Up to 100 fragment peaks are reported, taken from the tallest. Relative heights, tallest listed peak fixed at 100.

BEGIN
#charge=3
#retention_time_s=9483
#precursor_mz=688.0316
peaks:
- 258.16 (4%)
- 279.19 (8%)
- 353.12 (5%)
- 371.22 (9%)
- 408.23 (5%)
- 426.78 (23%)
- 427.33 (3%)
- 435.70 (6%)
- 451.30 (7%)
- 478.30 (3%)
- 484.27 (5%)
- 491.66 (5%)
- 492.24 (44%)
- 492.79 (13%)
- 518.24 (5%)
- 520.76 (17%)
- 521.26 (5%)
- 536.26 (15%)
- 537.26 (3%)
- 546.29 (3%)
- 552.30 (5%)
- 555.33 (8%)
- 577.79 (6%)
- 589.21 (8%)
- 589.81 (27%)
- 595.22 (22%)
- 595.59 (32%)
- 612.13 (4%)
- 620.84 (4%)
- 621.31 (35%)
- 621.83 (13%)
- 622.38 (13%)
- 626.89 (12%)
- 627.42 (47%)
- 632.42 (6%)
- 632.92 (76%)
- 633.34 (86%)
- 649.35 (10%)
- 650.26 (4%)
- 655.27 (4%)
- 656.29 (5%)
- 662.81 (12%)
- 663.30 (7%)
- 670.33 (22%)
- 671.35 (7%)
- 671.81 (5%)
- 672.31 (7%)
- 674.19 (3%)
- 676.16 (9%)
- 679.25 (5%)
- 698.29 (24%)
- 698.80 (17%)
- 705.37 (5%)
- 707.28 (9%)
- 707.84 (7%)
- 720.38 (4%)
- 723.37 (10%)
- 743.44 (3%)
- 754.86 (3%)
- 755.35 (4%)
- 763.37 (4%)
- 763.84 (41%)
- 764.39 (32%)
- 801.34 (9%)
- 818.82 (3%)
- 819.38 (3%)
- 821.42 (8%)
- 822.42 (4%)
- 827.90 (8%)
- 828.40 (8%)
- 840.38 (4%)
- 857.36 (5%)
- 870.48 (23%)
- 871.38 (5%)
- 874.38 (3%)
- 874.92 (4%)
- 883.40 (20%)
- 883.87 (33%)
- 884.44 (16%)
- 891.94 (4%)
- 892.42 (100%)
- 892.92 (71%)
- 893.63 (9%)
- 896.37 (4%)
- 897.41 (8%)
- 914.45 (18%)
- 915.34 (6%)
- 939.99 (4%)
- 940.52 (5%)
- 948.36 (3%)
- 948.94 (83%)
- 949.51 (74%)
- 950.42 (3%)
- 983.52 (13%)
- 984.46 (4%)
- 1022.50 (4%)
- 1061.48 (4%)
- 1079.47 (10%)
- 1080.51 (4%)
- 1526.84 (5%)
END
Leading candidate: [+304.2071]-M[+15.9949]AVTFIGNSTAIQELF [fairly high, 90%]
Molecular formula: C87[13C]7H149N19[15N]2O28S | Precursor mass error: -2.3 ppm | Backbone bonds with an ion: 12 of 15 | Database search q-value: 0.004 | Protein's organism: Homo sapiens | Observed mass: 2061.073 Da | Termini: one end was not made by the enzyme
Explained peaks: 279.19 = y2, 408.23 = y3, 492.24 = b6++, 518.24 = y4-H2O, 520.76 = b7++, 536.26 = y4, 537.26 = y4 13C, 577.79 = b8++, 621.31 = b9++, 649.35 = y5, 650.26 = y5 13C, 662.81 = b10-H2O++, 671.81 = b10++, 698.29 = b11-H2O++, 705.37 = b4-H2O, 707.28 = b11++, 720.38 = y6, 723.37 = b4, 763.84 = b12++, 821.42 = y7, 822.42 = y7 13C, 827.90 = b13++, 870.48 = b5, 871.38 = b5 13C, 883.40 = b14-H2O++, 892.42 = b14++, 948.94 = b15++, 983.52 = b6, 984.46 = b6 13C, 1079.47 = y10, 1080.51 = y10 13C, 1526.84 = b12

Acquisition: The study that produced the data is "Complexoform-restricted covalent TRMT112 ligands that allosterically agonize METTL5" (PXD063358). Material from Homo sapiens was analysed. Recorded for this sample: strain: Ramos; material: cells; extract: streptavidin enrichment of probe-labelled proteins (protein-directed ABPP); method: TMT multiplex, MS3, Orbitrap; multiplexed conditions: DMSO or competitors FWG-1A, FWG-1B, FWG-2A, FWG-2B (50 µM, 3 h) followed by alkyne probes FWG-3A, FWG-3B, FWG-4A, FWG-4B (10 µM, 1 h); fraction: 08. Proteolysis: trypsin. These are CID spectra. Fragments were measured at unit resolution, so match them within 0.5 m/z.